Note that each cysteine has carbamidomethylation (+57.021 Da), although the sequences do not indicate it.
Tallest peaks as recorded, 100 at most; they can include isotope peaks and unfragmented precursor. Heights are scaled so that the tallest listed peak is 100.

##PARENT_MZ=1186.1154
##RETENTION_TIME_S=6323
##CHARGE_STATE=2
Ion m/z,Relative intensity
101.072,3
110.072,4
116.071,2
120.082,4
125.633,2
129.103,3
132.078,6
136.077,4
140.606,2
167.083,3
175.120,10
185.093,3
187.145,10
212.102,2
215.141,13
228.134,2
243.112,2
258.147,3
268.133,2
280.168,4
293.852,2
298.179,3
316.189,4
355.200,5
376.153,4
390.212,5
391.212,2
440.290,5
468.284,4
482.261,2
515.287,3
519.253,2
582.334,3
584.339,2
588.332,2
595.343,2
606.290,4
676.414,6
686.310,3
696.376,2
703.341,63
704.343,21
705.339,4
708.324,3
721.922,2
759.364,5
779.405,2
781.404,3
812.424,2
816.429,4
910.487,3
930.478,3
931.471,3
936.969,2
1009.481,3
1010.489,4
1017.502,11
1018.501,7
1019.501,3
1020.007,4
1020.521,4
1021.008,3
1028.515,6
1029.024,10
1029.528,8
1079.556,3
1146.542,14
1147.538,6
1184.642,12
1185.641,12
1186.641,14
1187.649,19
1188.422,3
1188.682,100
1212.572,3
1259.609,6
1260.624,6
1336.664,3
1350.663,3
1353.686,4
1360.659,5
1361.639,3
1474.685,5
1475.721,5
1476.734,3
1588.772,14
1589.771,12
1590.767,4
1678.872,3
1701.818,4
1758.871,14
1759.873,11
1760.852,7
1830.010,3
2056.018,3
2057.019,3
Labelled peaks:
ion	m/z
y1 +R	175.120
y3 +TN	390.212
y4 +E	519.253
y5 +S	606.290
y6 +P	703.341
y7 +I	816.429
y8 +N	930.478
y9 +S	1017.502
y10 +E	1146.542
y11 +I	1259.609
y12 +T	1360.659
y13 +N	1474.685
y14 +N	1588.772
y15 +I	1701.818
y16 +G	1758.871
y19 +PSL	2056.018
y19²⁺	1028.515
b2 +TL	215.141
b3 +T	316.189
y6-NH3	686.310
b3-H2O	298.179
b5-H2O	482.261
b6-H2O	595.343
a2	187.145
int. PS-H2O	167.083
int. PS	185.093
int. IN	228.134
int. SLG	258.147
int. PSLG	355.200
int. PSLGI	468.284
y3 13C	391.212
y6 13C	704.343
y9 13C	1018.501
y9 13C2	1019.501
y19²⁺ 13C	1029.024
y19²⁺ 13C2	1029.528
y10 13C	1147.538
y14 13C	1589.771
y14 13C2	1590.767
y16 13C	1759.873
y19 13C	2057.019
Rank 1: TLTPSLGINNTIESNIPSETNR
Estimated probability: 99%
Not ruled out: none found
PTMs: none
Elemental formula: C99H167N29O38
Precursor error: +5.7 ppm
Matched intensity: 50%
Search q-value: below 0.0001
Protein: ATP synthase complex assembly protein (CAALFM_C102290CA, A0A1D8PCP8)
Residues: 84-105
Species: Candida albicans
Observed mass: 2370.216 Da

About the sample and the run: Sample source (organism): Candida albicans. Sample details: material: isolated mitochondria; extract: FASP trypsin digest. Digest: trypsin. The fragmentation method was HCD, and the measurements were made on LTQ Orbitrap Elite.